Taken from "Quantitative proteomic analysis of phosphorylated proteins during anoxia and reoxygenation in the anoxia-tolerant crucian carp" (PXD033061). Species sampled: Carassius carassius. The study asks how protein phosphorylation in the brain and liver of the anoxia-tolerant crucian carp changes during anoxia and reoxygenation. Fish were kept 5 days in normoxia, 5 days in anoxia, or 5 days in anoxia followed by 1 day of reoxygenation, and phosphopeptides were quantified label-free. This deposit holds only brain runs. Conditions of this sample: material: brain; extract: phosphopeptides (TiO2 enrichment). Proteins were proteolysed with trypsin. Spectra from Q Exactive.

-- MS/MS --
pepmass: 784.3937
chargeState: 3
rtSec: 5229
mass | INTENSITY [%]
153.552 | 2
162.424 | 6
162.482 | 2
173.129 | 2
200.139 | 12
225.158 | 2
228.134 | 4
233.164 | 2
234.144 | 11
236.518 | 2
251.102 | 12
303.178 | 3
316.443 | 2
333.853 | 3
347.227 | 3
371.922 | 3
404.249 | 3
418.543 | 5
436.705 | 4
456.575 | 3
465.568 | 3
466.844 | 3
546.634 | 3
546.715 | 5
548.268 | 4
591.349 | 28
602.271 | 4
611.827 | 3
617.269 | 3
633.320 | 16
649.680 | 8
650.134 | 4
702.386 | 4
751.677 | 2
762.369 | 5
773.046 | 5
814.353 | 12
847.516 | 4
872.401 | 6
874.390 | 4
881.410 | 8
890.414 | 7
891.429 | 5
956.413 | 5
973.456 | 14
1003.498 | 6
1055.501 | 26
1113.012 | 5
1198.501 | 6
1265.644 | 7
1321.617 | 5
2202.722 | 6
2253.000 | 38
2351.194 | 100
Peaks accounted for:
- 234.14: y2
- 347.23: y3
- 591.35: y5
- 847.52: y7
- 1265.64: y11
- 633.32: y11 2+
- 1055.50: y18 2+
- 973.46: b8
- 702.39: y6-NH3
- 225.16: b2-NH3
- 956.41: b8-NH3
- 872.40: b15-NH3 2+
Top hit: KLGEMWNNLSDSEKQPFLSK - fairly high
Mods: none
Formula: C104H163N27O33S
Share of listed intensity explained: 28%
Bond coverage: 7 of 19
From protein: High mobility group protein B2 (LOC113063895, A0A6P6M1X3)
Protein positions: 127-146
Order not fixed by the main ion series: K1-L2, G3-N8, S10-E13, K14-Q15, P16-F17, S19-K20